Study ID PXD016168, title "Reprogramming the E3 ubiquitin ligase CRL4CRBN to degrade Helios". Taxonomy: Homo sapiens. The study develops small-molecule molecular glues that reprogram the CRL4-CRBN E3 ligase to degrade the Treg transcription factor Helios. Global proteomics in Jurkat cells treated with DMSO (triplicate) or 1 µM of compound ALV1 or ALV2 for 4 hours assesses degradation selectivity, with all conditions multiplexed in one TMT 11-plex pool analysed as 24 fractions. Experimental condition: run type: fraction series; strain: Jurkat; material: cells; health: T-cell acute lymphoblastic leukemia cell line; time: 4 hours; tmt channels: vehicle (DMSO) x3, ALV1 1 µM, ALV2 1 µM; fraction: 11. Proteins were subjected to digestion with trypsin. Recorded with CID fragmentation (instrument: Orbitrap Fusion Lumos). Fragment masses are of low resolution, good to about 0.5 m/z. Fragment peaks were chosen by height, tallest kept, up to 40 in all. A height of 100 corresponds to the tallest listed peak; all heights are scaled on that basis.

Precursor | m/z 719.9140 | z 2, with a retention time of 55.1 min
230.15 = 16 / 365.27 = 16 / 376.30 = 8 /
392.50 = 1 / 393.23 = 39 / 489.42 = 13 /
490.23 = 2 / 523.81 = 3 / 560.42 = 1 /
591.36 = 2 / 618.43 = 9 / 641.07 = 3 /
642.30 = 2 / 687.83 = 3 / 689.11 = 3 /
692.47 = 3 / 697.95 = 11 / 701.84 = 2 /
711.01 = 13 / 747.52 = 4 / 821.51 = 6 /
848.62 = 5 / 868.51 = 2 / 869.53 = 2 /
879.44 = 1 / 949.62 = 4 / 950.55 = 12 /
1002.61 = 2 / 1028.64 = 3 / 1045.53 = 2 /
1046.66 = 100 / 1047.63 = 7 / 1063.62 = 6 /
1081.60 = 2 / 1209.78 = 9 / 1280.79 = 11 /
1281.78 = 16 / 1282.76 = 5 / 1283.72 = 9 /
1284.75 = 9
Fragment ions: 365.27 is a1, 376.30 is y1, 393.23 is b1, 489.42 is y2, 523.81 is y7²⁺, 591.36 is b3, 618.43 is y3, 692.47 is b4, 711.01 is parent-H2O²⁺, 747.52 is y4, 821.51 is b5, 848.62 is y5, 949.62 is y6, 950.55 is b6, 1028.64 is y7-H2O, 1045.53 is b7-H2O, 1046.66 is y7, 1047.63 is y7 isotope, 1063.62 is b7
Rank 1: [TMT6plex]-YPTTEELK[TMT6plex] (prob. 0.99)
Intensity explained: 70% | Bond coverage: 7 of 7 | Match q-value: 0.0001 | Protein match: Nesprin-2 (SYNE2, Q8WXH0)